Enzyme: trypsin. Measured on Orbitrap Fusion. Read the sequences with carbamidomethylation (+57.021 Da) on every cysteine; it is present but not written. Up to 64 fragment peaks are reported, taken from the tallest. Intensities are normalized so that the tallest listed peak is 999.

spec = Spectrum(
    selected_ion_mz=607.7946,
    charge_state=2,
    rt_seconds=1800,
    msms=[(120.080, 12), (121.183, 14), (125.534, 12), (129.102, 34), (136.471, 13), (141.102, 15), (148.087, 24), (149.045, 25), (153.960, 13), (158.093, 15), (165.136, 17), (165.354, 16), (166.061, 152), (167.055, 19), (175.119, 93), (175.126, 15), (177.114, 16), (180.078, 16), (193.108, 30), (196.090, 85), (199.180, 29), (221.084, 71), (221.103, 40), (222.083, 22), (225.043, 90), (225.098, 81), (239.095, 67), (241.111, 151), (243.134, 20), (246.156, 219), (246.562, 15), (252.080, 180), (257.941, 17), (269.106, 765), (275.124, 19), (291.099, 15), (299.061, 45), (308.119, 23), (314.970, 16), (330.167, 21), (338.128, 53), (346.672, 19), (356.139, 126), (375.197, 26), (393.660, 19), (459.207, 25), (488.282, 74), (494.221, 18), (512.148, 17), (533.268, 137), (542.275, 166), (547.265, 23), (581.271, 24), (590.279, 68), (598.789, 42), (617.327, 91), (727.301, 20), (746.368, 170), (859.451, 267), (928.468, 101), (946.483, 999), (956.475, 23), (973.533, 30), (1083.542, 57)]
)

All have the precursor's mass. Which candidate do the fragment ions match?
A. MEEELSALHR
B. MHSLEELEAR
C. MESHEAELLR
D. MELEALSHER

(B)

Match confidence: firm, 99%
Labelled peaks:
  158.093 y1-NH3
  175.119 y1
  225.098 internal HS
  241.111 a2
  243.134 internal LE
  246.156 y2
  269.106 b2
  330.167 internal SLE
  338.128 b3-H2O
  356.139 b3
  375.197 y3
  459.207 internal SLEE
  488.282 y4
  533.268 y9-H2O++
  542.275 y9++
  598.789 precursor-H2O++
  617.327 y5
  727.301 b6
  746.368 y6
  859.451 y7
  928.468 y8-H2O
  946.483 y8
  1083.542 y9